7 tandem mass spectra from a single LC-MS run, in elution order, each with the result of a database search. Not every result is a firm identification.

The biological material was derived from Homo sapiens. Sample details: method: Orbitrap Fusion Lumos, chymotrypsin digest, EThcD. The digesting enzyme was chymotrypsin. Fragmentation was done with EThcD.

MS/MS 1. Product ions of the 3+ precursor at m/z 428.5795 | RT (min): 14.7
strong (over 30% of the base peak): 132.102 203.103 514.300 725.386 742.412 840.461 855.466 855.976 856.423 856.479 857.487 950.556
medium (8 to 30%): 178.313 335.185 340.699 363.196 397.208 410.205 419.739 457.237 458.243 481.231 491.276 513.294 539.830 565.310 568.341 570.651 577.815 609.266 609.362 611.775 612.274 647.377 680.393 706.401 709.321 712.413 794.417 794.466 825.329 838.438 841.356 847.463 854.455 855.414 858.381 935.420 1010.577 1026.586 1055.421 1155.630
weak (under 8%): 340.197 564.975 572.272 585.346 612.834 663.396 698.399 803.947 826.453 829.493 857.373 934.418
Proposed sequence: LEQIHRGVKGF
ID confidence: 90%
Assigned peaks:
* 663.396 = y6+
* 335.185 = z3+ +KGF
* 491.276 = z5+ +GV
* 647.377 = z6+ +R
* 513.294 = z9++ +QIH
* 577.815 = z10++ +E
* 794.466 = c6+
* 950.556 = c8+ +GV
* 539.830 = c9++ +K
* 568.341 = c10++ +G
* 1026.586 = z9+H+
* 1155.630 = z10+H+

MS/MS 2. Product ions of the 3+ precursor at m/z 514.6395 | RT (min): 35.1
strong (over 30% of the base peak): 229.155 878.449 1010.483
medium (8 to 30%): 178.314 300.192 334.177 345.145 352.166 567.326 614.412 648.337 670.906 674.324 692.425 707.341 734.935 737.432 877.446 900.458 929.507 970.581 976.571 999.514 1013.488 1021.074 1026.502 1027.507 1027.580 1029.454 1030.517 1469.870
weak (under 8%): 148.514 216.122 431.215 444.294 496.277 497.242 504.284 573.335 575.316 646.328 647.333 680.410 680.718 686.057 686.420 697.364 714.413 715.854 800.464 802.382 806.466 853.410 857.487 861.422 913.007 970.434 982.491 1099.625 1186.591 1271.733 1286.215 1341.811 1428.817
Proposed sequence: GQIKELNEKITRL
ID confidence: 90%
Assigned peaks:
* 614.412 = z5+
* 970.581 = z8+ +LNE
* 1099.625 = z9+ +E
* 670.906 = z11++ +IK
* 734.935 = z12++ +Q
* 444.294 = c4+
* 573.335 = c5+ +E
* 686.420 = c6+ +L
* 800.464 = c7+ +N
* 929.507 = c8+ +E
* 1271.733 = c11+ +KIT
* 1341.811 = z11+H+
* 1469.870 = z12+H+

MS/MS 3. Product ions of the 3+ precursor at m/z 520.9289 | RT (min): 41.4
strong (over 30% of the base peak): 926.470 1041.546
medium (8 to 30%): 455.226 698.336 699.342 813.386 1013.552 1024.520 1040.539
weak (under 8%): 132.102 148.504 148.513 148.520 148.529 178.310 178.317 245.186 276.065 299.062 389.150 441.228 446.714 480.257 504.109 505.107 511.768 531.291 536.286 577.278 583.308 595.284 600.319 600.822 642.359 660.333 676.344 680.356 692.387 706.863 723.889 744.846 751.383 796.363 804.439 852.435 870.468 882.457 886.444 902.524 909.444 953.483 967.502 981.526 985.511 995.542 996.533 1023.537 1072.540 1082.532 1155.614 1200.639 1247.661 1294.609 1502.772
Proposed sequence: HLDPDYKVSKDPF
ID confidence: 90%
Assigned peaks:
* 577.278 = z5+
* 676.344 = z6+ +V
* 804.439 = z7+ +K
* 967.502 = z8+ +Y
* 1082.532 = z9+ +D
* 1294.609 = z11+ +DP
* 480.257 = c4+
* 595.284 = c5+ +D
* 886.444 = c7+ +YK
* 985.511 = c8+ +V
* 1072.540 = c9+ +S
* 1200.639 = c10+ +K
* 600.822 = c10++
* 706.863 = c12++ +DP
* 583.308 = b10-H2O++

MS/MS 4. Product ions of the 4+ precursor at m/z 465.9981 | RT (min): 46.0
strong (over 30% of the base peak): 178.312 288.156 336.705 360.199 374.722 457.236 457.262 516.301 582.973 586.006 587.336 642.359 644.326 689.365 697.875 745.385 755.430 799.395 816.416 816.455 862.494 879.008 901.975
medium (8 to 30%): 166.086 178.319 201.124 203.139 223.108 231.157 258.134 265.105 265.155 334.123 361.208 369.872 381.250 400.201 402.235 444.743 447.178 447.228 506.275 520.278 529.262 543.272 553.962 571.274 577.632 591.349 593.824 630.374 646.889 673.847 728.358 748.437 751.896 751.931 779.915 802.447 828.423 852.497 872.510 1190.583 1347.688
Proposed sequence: RGERRDTANLFPQTSL
ID confidence: 99%
Assigned peaks:
* 1190.583 = z11+
* 673.847 = z12++ +R
* 751.896 = z13++ +R
* 816.416 = z14++ +E
* 231.157 = c2+ +RG
* 360.199 = c3+ +E
* 516.301 = c4+ +R
* 336.705 = c5++ +R
* 444.743 = c7++ +DT
* 593.824 = c10++ +ANL
* 779.915 = c13++ +FPQ
* 520.278 = c13+++
* 553.962 = c14+++ +T
* 582.973 = c15+++ +S
* 201.124 = y2-H2O+
* 1347.688 = z12+H+

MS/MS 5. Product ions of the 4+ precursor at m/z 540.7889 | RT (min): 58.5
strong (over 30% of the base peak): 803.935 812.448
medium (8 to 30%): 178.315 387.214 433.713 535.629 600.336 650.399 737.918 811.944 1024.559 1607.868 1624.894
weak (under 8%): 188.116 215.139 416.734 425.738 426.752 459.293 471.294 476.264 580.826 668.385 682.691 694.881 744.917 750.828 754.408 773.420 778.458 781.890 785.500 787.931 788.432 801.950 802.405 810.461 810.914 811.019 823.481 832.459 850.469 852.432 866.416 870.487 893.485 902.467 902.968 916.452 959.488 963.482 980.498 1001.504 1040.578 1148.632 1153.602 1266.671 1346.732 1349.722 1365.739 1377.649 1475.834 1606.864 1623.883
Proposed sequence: AIKERIGYPDDIVSNDNKL
ID confidence: 90%
Assigned peaks:
* 781.890 = y14++
* 1001.504 = z9+
* 916.452 = z16++
* 980.498 = z17++ +K
* 459.293 = c4+
* 785.500 = c7+ +RIG
* 580.826 = c10++ +YPD
* 694.881 = c12++ +DI
* 787.931 = c14++ +VS
* 902.467 = c16++ +ND
* 959.488 = c17++ +N
* 682.691 = c18+++ +K
* 1377.649 = z12+H+
* 788.432 = c14++ M+1
* 902.968 = c16++ M+1
Probable second peptide in the scan: EKVPEGPIPPSTPKF, charge 3, m/z 541.63; its peaks: y7+ 773.420, b8+ 850.469, y10+ 1040.578, y12+ 1266.671, y13+ 1365.739

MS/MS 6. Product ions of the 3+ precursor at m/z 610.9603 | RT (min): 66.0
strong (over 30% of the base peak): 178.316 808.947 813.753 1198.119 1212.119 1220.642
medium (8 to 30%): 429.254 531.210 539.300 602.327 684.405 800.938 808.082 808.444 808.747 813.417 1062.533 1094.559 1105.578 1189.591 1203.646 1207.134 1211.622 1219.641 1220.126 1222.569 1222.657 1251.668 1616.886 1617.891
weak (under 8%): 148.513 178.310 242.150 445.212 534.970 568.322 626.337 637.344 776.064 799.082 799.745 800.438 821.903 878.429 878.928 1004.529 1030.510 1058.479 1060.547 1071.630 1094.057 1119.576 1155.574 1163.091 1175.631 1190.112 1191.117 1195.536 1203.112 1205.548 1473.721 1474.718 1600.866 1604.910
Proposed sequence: GMPGHTDTMIHEVGHVL
ID confidence: 90%
Assigned peaks:
* 821.903 = y15++
* 637.344 = z6+
* 1119.576 = z10+
* 1058.479 = c10+
* 1195.536 = c11+ +H
* 1473.721 = z13+H+
* 1474.718 = z13+H+ M+1

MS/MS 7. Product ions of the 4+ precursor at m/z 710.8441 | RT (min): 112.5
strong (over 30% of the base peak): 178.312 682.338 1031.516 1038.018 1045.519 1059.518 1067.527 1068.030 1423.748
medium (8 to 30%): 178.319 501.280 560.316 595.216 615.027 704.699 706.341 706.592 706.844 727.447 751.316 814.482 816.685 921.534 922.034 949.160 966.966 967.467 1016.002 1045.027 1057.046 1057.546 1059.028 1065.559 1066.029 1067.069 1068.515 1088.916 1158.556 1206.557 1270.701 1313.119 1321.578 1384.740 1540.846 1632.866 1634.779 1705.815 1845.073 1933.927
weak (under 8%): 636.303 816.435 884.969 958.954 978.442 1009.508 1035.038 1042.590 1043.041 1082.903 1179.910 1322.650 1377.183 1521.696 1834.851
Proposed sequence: IRGSEDGC[Carbamidomethyl]PNNELENPPYVPGVVGGTL
ID confidence: 60%
Assigned peaks:
* 1042.590 = z11+
* 560.316 = c5+
* 1206.557 = c22++
* 1313.119 = c25++ +VGG
* 706.341 = precursor-H2O++++
* 706.592 = precursor-NH3++++
* 706.844 = precursor-NH3++++ M+1